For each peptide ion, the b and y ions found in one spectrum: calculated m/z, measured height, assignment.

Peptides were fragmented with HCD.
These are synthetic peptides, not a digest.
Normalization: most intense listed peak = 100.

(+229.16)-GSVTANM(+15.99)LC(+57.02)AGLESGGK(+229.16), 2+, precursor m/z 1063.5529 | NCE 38
287.192   23 (b1), 374.224   68 (b2), 376.276   40 (y1), 433.297   25 (y2)
473.292   69 (b3), 490.319   52 (y3), 574.340   72 (b4), 577.351   100 (y4)
645.377   52 (b5), 706.393   48 (y5), 759.420   86 (b6), 819.477   17 (y6)
876.499   61 (y7), 906.455   14 (b7), 947.536   47 (y8), 1019.539   8 (b8)
1107.567   44 (y9), 1220.651   20 (y10)

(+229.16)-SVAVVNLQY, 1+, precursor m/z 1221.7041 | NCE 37
317.202   20 (b1), 416.271   34 (b2), 487.308   100 (b3), 586.376   73 (b4)
685.445   28 (b5), 799.488   28 (b6), 912.572   5 (b7)

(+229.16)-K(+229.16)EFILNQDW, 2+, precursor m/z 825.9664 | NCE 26
205.097   2 (y1), 320.124   2 (y2), 448.183   2 (y3), 488.815   8 (b4++)
545.357   10 (b5++), 562.226   2 (y4), 587.428   2 (b1), 602.379   13 (b6++)
666.408   27 (b7++), 675.310   2 (y5), 716.471   3 (b2), 723.922   100 (b8++)
863.539   4 (b3), 976.623   8 (b4), 1089.707   8 (b5), 1203.750   6 (b6)
1331.809   1 (b7), 1446.836   1 (b8)

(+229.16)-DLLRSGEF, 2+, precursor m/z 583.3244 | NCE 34
166.086   76 (y1), 295.129   4 (y2), 345.197   86 (b1), 364.237   59 (b4++)
407.753   12 (b5++), 436.264   12 (b6++), 439.182   2 (y4), 458.281   44 (b2)
500.785   100 (b7++), 571.365   48 (b3), 595.283   7 (y5), 708.367   9 (y6)
821.452   56 (y7)

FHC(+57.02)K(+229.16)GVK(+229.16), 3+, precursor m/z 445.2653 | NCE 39
285.135   43 (b2), 376.276   43 (y1), 445.315   29 (y4++), 475.344   25 (y2)
525.331   100 (y5++), 532.366   18 (y3), 593.860   5 (y6++)

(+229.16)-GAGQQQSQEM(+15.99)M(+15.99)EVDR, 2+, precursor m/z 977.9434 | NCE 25
175.119   100 (y1), 287.192   5 (b1), 290.146   10 (y2), 358.229   21 (b2)
389.214   18 (y3), 415.250   8 (b3), 518.257   6 (y4), 543.309   21 (b4)
665.292   7 (y5), 671.367   19 (b5), 799.426   31 (b6), 812.328   13 (y6)
886.458   15 (b7), 941.370   8 (y7), 1014.517   11 (b8), 1069.429   5 (y8)
1143.559   25 (b9), 1156.461   15 (y9), 1284.520   10 (y10), 1290.595   7 (b10)
1412.578   9 (y11), 1540.637   6 (y12), 1566.673   11 (b12), 1597.658   8 (y13)
1780.768   22 (b14)